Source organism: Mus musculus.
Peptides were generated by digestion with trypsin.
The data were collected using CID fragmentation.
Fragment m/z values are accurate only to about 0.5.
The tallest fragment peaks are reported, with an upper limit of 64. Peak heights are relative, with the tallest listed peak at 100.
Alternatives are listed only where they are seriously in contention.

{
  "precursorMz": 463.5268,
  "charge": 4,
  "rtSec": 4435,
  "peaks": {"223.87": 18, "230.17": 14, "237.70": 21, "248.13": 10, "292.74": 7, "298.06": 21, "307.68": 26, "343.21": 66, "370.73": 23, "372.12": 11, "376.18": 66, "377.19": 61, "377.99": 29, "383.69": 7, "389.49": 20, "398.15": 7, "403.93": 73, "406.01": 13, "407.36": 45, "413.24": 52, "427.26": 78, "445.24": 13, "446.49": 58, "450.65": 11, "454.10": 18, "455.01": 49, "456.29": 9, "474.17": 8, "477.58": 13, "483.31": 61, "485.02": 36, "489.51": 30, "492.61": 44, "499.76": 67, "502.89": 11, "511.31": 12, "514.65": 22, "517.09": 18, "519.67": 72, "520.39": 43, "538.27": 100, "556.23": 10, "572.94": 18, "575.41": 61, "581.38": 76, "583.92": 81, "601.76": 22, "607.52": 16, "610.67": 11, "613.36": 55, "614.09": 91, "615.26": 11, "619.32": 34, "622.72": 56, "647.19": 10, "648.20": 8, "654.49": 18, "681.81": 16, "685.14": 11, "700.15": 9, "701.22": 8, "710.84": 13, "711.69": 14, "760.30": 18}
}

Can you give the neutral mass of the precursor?
Multiplying (m/z − 1.00728) by 4 gives a neutral mass of 1850.078 Da.

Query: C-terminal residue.
Lysine, symbol K.

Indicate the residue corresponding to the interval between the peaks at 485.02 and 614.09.
Difference 129.07, in line with glutamate (E) (residue mass 129.04).

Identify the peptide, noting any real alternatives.
(tmt)-AALEAQNALHNIK(tmt)
Chance of being right: 0.99
Lower-ranked matches: none in contention

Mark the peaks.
{"b4+": 614.09, "y8++": 583.92, "y7++": 519.67, "b8++": 499.76, "y1+": 376.18, "y9+++": 413.24, "b6++": 407.36, "b3+": 485.02, "y9++": 619.32, "y4++": 370.73, "b11++": 681.81, "b5+": 685.14, "b4+ 13C": 615.26, "b2+": 372.12, "b9++": 556.23, "b6-H2O++": 398.15}

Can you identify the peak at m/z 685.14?
The peak at m/z 685.14 belongs to b5+, i.e. the first 5 residues (AALEA), charge 1+.

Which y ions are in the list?
y1, y4, y7, y8 and y9.

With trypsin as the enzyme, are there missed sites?
There are none.